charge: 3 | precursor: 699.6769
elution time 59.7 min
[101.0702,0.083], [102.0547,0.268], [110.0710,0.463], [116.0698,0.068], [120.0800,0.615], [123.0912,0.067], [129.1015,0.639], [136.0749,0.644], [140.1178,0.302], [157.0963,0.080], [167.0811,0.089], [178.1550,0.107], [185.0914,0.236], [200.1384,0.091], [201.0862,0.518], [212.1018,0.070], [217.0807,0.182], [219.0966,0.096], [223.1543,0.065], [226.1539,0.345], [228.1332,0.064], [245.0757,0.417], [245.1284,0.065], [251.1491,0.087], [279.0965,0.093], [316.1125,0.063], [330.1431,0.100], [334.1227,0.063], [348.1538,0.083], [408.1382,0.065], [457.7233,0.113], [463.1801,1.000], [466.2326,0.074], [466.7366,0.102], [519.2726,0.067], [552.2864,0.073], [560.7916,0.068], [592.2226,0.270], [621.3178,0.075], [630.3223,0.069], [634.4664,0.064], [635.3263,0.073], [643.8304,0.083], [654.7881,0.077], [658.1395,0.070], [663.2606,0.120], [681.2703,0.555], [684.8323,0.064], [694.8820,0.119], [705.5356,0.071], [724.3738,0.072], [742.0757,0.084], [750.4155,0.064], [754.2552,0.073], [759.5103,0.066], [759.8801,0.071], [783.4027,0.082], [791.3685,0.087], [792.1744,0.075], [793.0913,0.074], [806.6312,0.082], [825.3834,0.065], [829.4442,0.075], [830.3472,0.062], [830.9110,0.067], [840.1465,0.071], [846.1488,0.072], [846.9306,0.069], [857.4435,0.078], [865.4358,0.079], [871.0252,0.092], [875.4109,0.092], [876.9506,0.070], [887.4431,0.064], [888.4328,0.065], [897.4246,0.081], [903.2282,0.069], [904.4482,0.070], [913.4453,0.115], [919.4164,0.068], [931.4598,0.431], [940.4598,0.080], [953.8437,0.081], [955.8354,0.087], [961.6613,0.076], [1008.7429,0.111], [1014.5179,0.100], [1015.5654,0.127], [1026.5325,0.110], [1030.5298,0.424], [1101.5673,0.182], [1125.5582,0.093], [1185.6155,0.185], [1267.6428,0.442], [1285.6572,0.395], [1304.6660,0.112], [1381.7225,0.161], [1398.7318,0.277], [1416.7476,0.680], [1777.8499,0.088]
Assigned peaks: 102.0547 (imm E); 120.0800 (imm F); 136.0749 (imm Y); 201.0862 (y2-H2O); 219.0966 (y2); 245.1284 (b2); 316.1125 (y3-H2O); 330.1431 (int PSY-H2O); 334.1227 (y3); 348.1538 (int PSY); 408.1382 (int YDE); 457.7233 (b8-NH3²⁺); 463.1801 (int PSYD); 466.2326 (b8²⁺); 592.2226 (int PSYDE); 663.2606 (y6-H2O); 681.2703 (y6); 913.4453 (b8-H2O); 931.4598 (b8); 1030.5298 (b9); 1101.5673 (b10); 1285.6572 (b12-H2O); 1398.7318 (b13-H2O); 1416.7476 (b13)
ID: FPKPPSYNVATTLPSYDEA - 0.90
Modified residues: none | Formula: C97H141N21O31 | Calculated mass: 2096.0102 Da | Mass error: -0.7 ppm | Explained intensity: 46% | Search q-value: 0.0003 | Species: Bos taurus | Neutral mass: 2096.009 Da | Residues the ladder does not order: F1-P2, K3-N8, T11-L13, P14-Y16, E18-A19

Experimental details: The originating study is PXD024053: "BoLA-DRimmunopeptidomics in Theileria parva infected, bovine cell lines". Organism: Bos taurus. The peptides under study were measured in the absence of a protease digestion step.